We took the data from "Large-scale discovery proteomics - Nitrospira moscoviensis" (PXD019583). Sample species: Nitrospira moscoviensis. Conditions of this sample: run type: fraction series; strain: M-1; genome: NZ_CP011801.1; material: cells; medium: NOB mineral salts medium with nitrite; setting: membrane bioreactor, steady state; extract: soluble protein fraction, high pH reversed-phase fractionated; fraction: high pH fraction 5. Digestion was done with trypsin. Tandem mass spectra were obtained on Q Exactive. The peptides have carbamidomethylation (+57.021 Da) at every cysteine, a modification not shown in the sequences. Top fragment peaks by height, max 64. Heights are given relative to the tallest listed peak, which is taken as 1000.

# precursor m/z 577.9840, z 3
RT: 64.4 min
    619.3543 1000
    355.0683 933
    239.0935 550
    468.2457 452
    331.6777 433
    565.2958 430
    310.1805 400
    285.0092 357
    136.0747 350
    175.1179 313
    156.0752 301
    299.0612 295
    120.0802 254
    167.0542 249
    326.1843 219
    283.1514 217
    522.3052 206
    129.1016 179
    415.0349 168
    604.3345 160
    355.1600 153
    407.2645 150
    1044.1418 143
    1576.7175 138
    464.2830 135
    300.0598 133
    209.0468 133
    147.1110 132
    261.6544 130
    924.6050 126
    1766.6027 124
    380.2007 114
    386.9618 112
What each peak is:
156.0752  y1
261.6544  y5^2
310.1805  y6^2
326.1843  y3
355.1600  internal PEGA
407.2645  internal PPVL
464.2830  internal PPVLG
468.2457  b5
522.3052  y5
565.2958  b6
619.3543  y6
Rank 1: IPEGAPPPPSAVPPVLGH
Estimated confidence: high, 90%
Mods: none | Precursor mass error: -3.1 ppm | Explained intensity: 39% | Cleavages seen: 6 of 17 | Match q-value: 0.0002 | Protein's organism: Nitrospira moscoviensis | Observed mass: 1730.930 Da